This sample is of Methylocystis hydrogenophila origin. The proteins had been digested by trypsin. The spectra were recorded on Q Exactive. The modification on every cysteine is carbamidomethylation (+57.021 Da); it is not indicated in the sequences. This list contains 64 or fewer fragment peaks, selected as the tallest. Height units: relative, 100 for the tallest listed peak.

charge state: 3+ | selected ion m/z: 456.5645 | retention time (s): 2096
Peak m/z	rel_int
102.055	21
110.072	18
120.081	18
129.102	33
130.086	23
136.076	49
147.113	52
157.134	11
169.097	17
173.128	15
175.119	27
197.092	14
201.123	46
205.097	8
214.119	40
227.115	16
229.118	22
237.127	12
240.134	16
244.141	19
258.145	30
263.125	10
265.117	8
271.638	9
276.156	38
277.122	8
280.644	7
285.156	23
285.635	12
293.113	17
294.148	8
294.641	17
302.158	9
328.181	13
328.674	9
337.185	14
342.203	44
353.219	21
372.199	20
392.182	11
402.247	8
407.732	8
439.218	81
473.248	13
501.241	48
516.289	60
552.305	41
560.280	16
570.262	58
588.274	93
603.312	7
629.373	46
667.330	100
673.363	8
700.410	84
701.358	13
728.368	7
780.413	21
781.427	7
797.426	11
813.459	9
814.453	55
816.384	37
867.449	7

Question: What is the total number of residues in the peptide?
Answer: The peptide is 11 residues long.

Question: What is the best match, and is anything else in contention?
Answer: SRQESLDIYEK (0.99)

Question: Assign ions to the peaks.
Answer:
mz,ion
667.330,y5
588.274,b5
439.218,y3
570.262,b5-H2O
147.113,y1
136.076,immonium Y
501.241,b4
201.123,SL internal
342.203,LDI internal
552.305,y4
276.156,y2
816.384,b7
129.102,y1-H2O
258.145,y2-H2O
130.086,y1-NH3
229.118,LD internal
780.413,y6
102.055,immonium E
372.199,b3
244.141,b2
294.641,b5^2
293.113,YE internal
560.280,a5
227.115,b2-NH3
173.128,SL-CO internal
473.248,a4
701.358,b6
285.635,b5-H2O^2
392.182,DIY internal
673.363,a6
265.117,YE-CO internal
867.449,y7
Apparently also in the isolation window: VNALNNIR (2+, m/z 457.26): y1 175.119, b2 214.119, b3 285.156, y3 402.247, y4 516.289, y5 629.373, y6 700.410, y7 814.453